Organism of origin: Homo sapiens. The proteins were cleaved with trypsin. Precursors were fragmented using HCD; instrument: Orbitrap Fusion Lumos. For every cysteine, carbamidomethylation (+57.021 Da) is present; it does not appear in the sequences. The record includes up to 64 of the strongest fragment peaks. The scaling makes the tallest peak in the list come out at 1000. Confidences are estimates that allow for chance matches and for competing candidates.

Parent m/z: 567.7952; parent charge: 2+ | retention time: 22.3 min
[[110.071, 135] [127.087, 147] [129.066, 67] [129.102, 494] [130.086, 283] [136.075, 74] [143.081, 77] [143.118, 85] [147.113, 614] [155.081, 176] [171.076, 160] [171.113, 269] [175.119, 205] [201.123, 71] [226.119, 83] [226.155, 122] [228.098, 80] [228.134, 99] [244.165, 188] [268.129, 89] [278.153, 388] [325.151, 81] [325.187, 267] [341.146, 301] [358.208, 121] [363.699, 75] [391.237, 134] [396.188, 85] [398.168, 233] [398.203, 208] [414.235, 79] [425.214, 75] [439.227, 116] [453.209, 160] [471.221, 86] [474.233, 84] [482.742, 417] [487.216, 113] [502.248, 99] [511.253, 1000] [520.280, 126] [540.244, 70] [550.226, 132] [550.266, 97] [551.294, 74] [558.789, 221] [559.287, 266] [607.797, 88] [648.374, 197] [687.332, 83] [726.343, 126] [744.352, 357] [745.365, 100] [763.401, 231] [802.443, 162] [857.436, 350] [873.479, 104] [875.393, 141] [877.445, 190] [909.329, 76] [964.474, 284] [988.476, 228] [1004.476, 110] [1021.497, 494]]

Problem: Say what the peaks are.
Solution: 147.113 (y1 +K), 278.153 (y2 +M), 391.237 (y3 +I), 520.280 (y4 +E), 648.374 (y5 +K), 763.401 (y6 +D), 877.445 (y7 +N), 439.227 (y7^2), 964.474 (y8 +S), 482.742 (y8^2), 1021.497 (y9 +G), 511.253 (y9^2), 171.113 (b2 +LG), 487.216 (b5 +SND), 744.352 (b7 +KE), 857.436 (b8 +I), 988.476 (b9 +M), 129.102 (y1-H2O), 130.086 (y1-NH3), 474.233 (y8-NH3^2), 1004.476 (y9-NH3), 502.248 (y9-H2O^2), 726.343 (b7-H2O), 143.118 (a2), 558.789 (parent-H2O^2), 559.287 (parent-NH3^2)

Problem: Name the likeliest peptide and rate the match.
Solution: LGSNDKEIMK (99%)

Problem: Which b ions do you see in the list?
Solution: b2, b5, b7, b8 and b9.